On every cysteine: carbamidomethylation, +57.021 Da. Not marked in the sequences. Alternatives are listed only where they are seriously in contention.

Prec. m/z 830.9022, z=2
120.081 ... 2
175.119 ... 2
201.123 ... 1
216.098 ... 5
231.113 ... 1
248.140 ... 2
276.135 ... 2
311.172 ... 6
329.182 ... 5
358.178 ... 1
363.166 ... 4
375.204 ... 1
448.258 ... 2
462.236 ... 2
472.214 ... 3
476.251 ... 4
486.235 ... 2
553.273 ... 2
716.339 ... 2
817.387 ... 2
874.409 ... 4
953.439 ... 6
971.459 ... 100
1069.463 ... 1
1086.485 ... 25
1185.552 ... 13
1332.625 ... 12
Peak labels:
y1 +R: 175.119
y5: 553.273
y6 +Y: 716.339
y7 +T: 817.387
y8 +G: 874.409
y9 +P: 971.459
y9++: 486.235
y10 +D: 1086.485
y11 +V: 1185.552
y12 +F: 1332.625
b2 +LS: 201.123
b3 +Q: 329.182
b4 +F: 476.251
y9-H2O: 953.439
y10-NH3: 1069.463
b3-H2O: 311.172
a4: 448.258
internal SQ: 216.098
internal QF-CO: 248.140
internal QF: 276.135
internal SQF: 363.166
internal QFV: 375.204
internal SQFV: 462.236
F immonium: 120.081
Call: LSQFVDPGTYSSGFR
Probability: 99%
Alternatives: -
Elemental formula: C75H109N19O24
Theoretical neutral mass: 1659.7893 Da
Matched intensity: 97%
Protein's organism: Trichoplusia ni
Measured neutral mass: 1659.790 Da

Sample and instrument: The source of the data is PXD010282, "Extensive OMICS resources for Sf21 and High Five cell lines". The study covers Spodoptera frugiperda and Trichoplusia ni. Sample conditions: strain: High Five; material: cells; extract: tryptic peptides, high pH reversed-phase prefractionated; method: MaxQuant Andromeda peak list, HCD FTMS. Cleavage enzyme: trypsin. Fragment peaks have been charge-reduced to 1+ wherever their charge could be determined.